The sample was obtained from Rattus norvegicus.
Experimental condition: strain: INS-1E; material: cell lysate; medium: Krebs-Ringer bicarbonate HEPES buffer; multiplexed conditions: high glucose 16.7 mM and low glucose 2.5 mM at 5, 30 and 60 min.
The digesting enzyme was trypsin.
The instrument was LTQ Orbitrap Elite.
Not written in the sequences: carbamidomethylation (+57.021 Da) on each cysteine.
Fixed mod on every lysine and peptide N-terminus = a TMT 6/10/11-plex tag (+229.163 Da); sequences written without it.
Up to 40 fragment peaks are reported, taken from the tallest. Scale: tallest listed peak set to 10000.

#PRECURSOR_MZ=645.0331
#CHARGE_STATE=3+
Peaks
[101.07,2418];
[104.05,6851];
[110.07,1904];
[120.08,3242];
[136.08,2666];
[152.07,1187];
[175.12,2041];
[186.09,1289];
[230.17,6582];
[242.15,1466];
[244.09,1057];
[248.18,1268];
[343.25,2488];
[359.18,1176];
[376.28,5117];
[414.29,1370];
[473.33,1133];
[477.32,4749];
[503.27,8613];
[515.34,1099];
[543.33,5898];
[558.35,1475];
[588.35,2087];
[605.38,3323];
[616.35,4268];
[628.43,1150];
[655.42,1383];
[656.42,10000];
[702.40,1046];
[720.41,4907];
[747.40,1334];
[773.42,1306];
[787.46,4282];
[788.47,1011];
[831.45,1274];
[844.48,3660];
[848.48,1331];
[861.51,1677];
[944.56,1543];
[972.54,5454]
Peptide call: ALELMGQLQDQTK
Certainty: secure
Mods: only the fixed ones; Elemental formula: C78[13C]8H147N19[15N]2O26S; Calculated monoisotopic mass: 1932.0756 Da; Share of listed intensity explained: 63%; Cleavages seen: 10 of 12; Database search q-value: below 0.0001; Residues whose order the peaks leave open: A1-L2, L8-Q9
What each peak is: 101.07: imm(Q); 104.05: imm(M); 186.09: int. GQ; 230.17: tag ion; 242.15: int. QL; 244.09: int. QD; 376.28: y1; 414.29: b2; 477.32: y2; 515.34: a3; 543.33: b3; 588.35: y3-NH3; 605.38: y3; 656.42: b4; 702.40: y4-H2O; 720.41: y4; 787.46: b5; 844.48: b6; 972.54: b7